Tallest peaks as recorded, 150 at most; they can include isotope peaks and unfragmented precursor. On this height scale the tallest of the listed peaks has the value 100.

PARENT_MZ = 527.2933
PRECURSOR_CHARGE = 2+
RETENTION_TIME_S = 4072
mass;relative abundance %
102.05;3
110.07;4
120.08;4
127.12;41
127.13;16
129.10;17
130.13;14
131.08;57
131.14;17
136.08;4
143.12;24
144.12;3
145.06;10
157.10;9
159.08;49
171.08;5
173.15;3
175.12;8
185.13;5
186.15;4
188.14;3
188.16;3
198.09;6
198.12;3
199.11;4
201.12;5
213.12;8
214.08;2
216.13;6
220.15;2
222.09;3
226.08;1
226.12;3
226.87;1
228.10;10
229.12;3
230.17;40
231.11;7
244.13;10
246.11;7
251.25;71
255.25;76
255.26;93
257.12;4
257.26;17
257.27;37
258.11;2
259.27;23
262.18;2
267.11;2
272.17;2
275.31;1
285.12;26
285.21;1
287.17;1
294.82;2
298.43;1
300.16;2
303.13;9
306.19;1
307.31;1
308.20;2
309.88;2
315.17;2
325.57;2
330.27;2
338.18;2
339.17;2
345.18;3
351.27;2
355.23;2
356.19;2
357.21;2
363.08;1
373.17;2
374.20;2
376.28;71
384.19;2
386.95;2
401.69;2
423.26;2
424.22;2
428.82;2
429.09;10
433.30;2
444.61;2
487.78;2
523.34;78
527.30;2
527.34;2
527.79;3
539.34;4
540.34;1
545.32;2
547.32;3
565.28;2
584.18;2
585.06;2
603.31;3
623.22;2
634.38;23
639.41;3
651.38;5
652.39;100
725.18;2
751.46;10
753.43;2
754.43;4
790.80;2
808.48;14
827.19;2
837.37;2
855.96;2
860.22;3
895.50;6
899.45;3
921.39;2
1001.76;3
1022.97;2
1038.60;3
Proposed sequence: SASGVEFK(tmt) (0.99)
Mods: a TMT 6/10/11-plex tag on K8; Molecular formula: C44[13C]4H77N10[15N]O15; Precursor error: +1.5 ppm; Explained intensity: 45%; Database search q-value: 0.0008; From protein: Non-selective voltage-gated ion channel VDAC2 (A0A3Q2FYY3); Position in protein: 35-42; Taxon: Cyprinodon variegatus
Fragment annotation:
m/z 102.05: immonium E
m/z 120.08: immonium F
m/z 127.12: reporter ion
m/z 127.13: reporter ion
m/z 130.13: reporter ion
m/z 131.14: reporter ion
m/z 159.08: b2+
m/z 226.12: internal SGV-H2O
m/z 228.10: b3-H2O+
m/z 230.17: tag ion
m/z 244.13: internal SGV
m/z 246.11: b3+
m/z 285.12: b4-H2O+
m/z 303.13: b4+
m/z 315.17: internal ASGV
m/z 373.17: internal SGVE
m/z 376.28: y1+
m/z 384.19: b5-H2O+
m/z 523.34: y2+
m/z 634.38: y3-H2O+
m/z 652.39: y3+
m/z 751.46: y4+
m/z 808.48: y5+
m/z 895.50: y6+

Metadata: The sample was obtained from Cyprinodon variegatus. Sample conditions: run type: fraction series; material: liver; sex: male; TMT mix: 5 ethinyl estradiol 100 ng/L pools and 5 solvent control (DMSO) pools; time: 7 days exposure. Proteins were digested with trypsin. The instrument used was LTQ Orbitrap Elite.